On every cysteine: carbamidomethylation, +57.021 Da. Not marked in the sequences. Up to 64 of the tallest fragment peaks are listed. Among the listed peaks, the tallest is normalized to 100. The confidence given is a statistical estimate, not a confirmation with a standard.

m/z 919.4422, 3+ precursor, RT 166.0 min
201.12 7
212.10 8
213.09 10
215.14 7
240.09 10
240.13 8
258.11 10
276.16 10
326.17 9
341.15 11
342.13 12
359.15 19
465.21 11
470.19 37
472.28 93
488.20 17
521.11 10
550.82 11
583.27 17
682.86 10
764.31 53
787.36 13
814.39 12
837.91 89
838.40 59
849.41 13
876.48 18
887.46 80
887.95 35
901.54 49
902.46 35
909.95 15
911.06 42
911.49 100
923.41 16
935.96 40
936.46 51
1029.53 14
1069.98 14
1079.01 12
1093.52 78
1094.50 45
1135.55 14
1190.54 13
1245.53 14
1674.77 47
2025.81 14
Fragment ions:
| m/z | ion |
|---|---|
| 276.16 | y2+ |
| 472.28 | y4+ |
| 911.49 | y8+ |
| 837.91 | y15++ |
| 935.96 | y17++ |
| 488.20 | b4+ |
| 923.41 | b17++ |
| 213.09 | b2-H2O+ |
| 342.13 | b3-H2O+ |
| 470.19 | b4-H2O+ |
| 583.27 | b5-H2O+ |
| 341.15 | int. TEQ-H2O |
| 359.15 | int. TEQ |
| 936.46 | y17++ iso1 |
Candidate: ETEQINGNPVPDEN(deam)GHIPGWVPVEK
How sure: 90%
Modifications: deamidation on N14; Organism: Homo sapiens; Precursor neutral mass: 2755.305 Da

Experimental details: Organism(s): Homo sapiens. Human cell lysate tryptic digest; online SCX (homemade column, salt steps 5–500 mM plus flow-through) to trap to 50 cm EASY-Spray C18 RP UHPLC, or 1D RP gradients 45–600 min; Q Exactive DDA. Conditions of this sample: material: cell lysate tryptic digest; method: 1D RP UHPLC-MS/MS, 360 min gradient. Peptides were produced with trypsin as the protease. Fragmentation was carried out by HCD.